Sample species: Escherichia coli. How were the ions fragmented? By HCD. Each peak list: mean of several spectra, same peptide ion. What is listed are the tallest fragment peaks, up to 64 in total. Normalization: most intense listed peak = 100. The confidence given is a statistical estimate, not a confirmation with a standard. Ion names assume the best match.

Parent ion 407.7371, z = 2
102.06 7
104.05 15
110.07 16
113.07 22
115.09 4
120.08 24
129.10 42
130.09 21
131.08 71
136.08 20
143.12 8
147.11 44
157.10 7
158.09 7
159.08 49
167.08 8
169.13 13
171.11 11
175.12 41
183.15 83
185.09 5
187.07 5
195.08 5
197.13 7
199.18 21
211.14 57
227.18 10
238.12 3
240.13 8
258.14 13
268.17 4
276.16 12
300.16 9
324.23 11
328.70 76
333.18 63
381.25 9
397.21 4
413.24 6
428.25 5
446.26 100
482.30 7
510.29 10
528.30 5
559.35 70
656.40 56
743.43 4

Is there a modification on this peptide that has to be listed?
No, none.

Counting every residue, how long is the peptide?
The peptide is 8 residues long.

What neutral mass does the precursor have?
Computed: 813.460 Da. Method: (m/z − 1.00728) × 2.

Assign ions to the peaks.
147.11 -> y1 +K, 276.16 -> y2 +E, 333.18 -> y3 +G, 446.26 -> y4 +L, 559.35 -> y5 +L, 656.40 -> y6 +P, 328.70 -> y6 2+, 743.43 -> y7 +S, 159.08 -> b2 +AS, 482.30 -> b5 +PLL, 129.10 -> y1-H2O, 130.09 -> y1-NH3, 258.14 -> y2-H2O, 428.25 -> y4-H2O, 238.12 -> b3-H2O, 131.08 -> a2, 143.12 -> internal LG-CO, 157.10 -> internal SP-CO, 167.08 -> internal SP-H2O, 171.11 -> internal LG, 183.15 -> internal PL-CO, 185.09 -> internal SP, 187.07 -> internal GE, 199.18 -> internal LL-CO, 211.14 -> internal PL, 227.18 -> internal LL, 300.16 -> internal LGE, 324.23 -> internal PLL, 381.25 -> internal PLLG, 413.24 -> internal LLGE, 510.29 -> internal PLLGE, 102.06 -> imm(E)

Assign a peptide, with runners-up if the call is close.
{"ASPLLGEK": 0.99}

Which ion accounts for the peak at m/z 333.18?
m/z 333.18 represents y3, namely the last 3 residues (GEK), charge 1+.